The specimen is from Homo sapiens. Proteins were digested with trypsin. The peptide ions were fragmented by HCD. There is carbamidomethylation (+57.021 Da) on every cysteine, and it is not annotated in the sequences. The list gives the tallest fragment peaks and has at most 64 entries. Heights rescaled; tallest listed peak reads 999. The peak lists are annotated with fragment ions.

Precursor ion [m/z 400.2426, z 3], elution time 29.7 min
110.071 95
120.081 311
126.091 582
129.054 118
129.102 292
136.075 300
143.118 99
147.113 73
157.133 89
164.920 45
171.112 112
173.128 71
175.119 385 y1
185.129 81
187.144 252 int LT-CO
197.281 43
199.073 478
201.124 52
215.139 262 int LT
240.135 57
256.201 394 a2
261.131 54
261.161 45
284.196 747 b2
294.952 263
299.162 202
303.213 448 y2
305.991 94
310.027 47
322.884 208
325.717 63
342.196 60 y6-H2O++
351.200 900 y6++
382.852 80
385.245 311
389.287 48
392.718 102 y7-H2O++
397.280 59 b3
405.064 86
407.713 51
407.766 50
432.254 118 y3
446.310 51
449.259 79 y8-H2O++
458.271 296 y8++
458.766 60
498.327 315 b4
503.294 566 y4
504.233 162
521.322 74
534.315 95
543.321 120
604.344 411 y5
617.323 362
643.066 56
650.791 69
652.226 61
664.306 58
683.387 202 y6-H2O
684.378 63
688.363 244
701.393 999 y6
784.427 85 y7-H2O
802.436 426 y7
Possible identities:
* (ac)-IKLTPTAEKR	high, 99%
Mods: acetylation on the N-terminus | Source protein: Histidine ammonia-lyase (HAL, P42357) | Taxon: Homo sapiens | Neutral mass: 1197.706 Da | Residues the ladder does not order: I1-K2